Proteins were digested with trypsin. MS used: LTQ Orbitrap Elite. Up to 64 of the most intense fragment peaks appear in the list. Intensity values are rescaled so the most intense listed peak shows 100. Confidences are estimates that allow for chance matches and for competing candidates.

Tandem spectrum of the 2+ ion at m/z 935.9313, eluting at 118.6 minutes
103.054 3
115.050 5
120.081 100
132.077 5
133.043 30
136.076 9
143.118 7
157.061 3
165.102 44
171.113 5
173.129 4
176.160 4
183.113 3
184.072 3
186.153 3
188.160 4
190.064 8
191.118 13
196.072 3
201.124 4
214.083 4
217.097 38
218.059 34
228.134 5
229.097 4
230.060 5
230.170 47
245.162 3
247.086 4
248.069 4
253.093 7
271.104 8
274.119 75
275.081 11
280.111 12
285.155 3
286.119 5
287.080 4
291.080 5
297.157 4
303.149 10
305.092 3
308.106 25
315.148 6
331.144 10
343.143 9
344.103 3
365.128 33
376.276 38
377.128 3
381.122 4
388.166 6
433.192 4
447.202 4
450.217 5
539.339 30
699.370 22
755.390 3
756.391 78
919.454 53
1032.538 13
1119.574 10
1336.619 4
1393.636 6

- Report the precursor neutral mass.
  The m/z less the proton mass (1.00728), all multiplied by 2, is 1869.848 Da.

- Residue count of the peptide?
  The peptide has 14 residues.

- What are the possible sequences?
  FC[Carbamidomethyl]GLGGC[Carbamidomethyl]SLYGC[Carbamidomethyl]YK[TMT6plex], 99%

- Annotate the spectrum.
  120.081 Imm-F
756.391 y4
919.454 y5
230.170 whole tag
376.276 y1
218.059 int(C[Carbamidomethyl]G)
365.128 b3
539.339 y2
133.043 Imm-C(cam)
308.106 b2
699.370 y3
1032.538 y6
280.111 a2
275.081 int(GGC[Carbamidomethyl])
331.144 int(C[Carbamidomethyl]GL)
1119.574 y7
136.076 Imm-Y
190.064 int(C[Carbamidomethyl]G-CO)
143.118 int(GL-CO)
388.166 int(C[Carbamidomethyl]GLG)
1393.636 y10
115.050 int(GG)
228.134 int(GLG)
171.113 int(GL)
230.060 int(C[Carbamidomethyl]S-H2O)
1336.619 y9
381.122 int(YGC[Carbamidomethyl])
287.080 int(GC[Carbamidomethyl]S-H2O)
248.069 int(C[Carbamidomethyl]S)
173.129 int(SL-CO)
201.124 int(SL)
183.113 int(SL-H2O)
305.092 int(GC[Carbamidomethyl]S)
285.155 int(GLGG)

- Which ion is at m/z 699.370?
  m/z 699.370 is identified as y3, representing the last 3 residues (CYK), charge 1+.

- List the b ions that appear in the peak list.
  b2 and b3.